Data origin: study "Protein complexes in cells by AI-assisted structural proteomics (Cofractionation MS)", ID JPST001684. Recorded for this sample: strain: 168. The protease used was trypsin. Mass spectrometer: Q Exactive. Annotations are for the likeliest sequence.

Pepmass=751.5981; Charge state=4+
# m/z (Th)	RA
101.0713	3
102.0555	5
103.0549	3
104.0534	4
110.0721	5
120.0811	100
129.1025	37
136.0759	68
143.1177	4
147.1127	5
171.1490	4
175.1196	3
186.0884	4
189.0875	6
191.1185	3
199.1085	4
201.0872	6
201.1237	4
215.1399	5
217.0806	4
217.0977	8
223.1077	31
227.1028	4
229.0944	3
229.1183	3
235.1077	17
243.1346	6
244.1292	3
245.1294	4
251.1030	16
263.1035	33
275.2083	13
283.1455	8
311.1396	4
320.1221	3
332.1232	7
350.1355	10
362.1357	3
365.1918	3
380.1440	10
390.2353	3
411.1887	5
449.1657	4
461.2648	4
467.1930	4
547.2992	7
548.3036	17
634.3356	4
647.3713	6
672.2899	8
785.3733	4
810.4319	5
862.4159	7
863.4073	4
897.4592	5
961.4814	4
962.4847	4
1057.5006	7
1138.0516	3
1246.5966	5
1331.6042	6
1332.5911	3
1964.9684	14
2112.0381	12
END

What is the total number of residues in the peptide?
The peptide has 26 residues.

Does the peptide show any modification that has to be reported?
None.

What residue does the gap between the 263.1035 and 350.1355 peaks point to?
The distance between the peaks is 87.0320, which fits the residue mass of serine (S), 87.0320.

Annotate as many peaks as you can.
120.08 [imm F]; 136.08 [imm Y]; 129.10 [y1-H2O]; 263.10 [b2]; 223.11 [int. SY-CO]; 235.11 [a2]; 548.30 [y5]; 251.10 [int. SY]; 1964.97 [y18]; 275.21 [y2]; 2112.04 [y19]; 380.14 [int. YSE]; 350.14 [b3]; 283.15 [int. YF-CO]; 332.12 [b3-H2O]; 189.09 [int. ST]; 647.37 [y6]; 1331.60 [y12]; 102.06 [imm E]; 147.11 [y1]; 897.46 [y8]; 810.43 [y7]; 110.07 [imm H]; 461.26 [y4]; 311.14 [int. YF]; 104.05 [imm M]; 245.13 [int. IM]; 217.08 [int. SE]; 390.24 [y3]; 365.19 [int. INH]; 362.14 [int. YSE-H2O]; 1138.05 [y20++]; 244.13 [int. DK]

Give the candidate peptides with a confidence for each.
FDSYSEYFGVINHIMDSTSYVSADKK (99%)

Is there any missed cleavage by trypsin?
1, on the C-terminal side of K25.

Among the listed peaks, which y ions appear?
y1, y2, y3, y4, y5, y6, y7, y8, y12, y18, y19 and y20.

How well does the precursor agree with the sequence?
We calculate m/z 751.5984, so the error is -0.4 ppm.

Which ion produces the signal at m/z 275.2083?
Ion: y2. m/z: 275.2083. Corresponds to the last 2 residues (KK), charge 1+.